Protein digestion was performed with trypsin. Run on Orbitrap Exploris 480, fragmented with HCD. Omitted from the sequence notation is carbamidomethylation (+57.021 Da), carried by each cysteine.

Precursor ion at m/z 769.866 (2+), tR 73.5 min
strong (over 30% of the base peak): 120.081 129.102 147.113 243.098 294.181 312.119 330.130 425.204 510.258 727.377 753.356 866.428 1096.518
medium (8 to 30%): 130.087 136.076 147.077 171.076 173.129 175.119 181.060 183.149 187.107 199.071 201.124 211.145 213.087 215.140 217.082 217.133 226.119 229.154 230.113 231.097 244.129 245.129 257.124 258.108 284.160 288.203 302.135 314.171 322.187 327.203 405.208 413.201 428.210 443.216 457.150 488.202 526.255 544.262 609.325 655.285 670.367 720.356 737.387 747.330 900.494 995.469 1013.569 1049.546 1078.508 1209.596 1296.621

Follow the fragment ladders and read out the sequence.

The precursor appears at m/z 769.866 with charge 2+; its neutral mass is 1537.717 Da.

From a start of water plus a proton (19.018), the y ions read from the C-terminal end:
y1 147.113: +128.095 = K
y2 294.181: +147.068 = F
y4 510.258: +216.077 = a mass that would fit D + T, or E + S
y5 609.325: +99.067 = V
y6 737.387: +128.062 = Q
y7 866.428: +129.041 = E
y8 995.469: +129.041 = E
y9 1096.518: +101.049 = T
y10 1209.596: +113.078 = L/I
From the final y ion to the whole peptide (MH+): 329.13 = a stretch of undetermined residues

b series, read from the N-terminus, beginning at a proton (1.007):
b2 243.098: +242.091 = a mass that would fit N + Q
b3 330.130: +87.032 = S
b4 443.216: +113.086 = L/I
b5 544.262: +101.046 = T

These singly charged ions give only part of the sequence: (242.091 Da)SLTEEQV(216.077 Da)FK. Mass does not tell L from I, so L stands for either.

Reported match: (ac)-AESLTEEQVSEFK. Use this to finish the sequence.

(ac)-AE accounts for the 242.091 gap (calc. 242.090).
SE accounts for the 216.077 gap (calc. 216.075).
Its calculated mass is 1537.715 Da, and the precursor gives 1537.717.

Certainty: 99%
Peak assignments:
147.11  y1 +K
294.18  y2 +F
510.26  y4 +SE
609.33  y5 +V
737.39  y6 +Q
866.43  y7 +E
995.47  y8 +E
1096.52  y9 +T
1209.60  y10 +L
243.10  b2 +(ac)-AE
330.13  b3 +S
443.22  b4 +L
544.26  b5 +T
129.10  y1-H2O
130.09  y1-NH3
720.36  y6-NH3
1078.51  y9-H2O
312.12  b3-H2O
425.20  b4-H2O
526.26  b5-H2O
302.14  a3
173.13  int SL-CO
187.11  int VS
199.07  int ES-H2O
201.12  int SL
213.09  int TE-H2O
215.14  int LT
217.08  int ES
230.11  int EQ-CO
231.10  int TE
258.11  int EQ
488.20  int TEEQ
120.08  imm F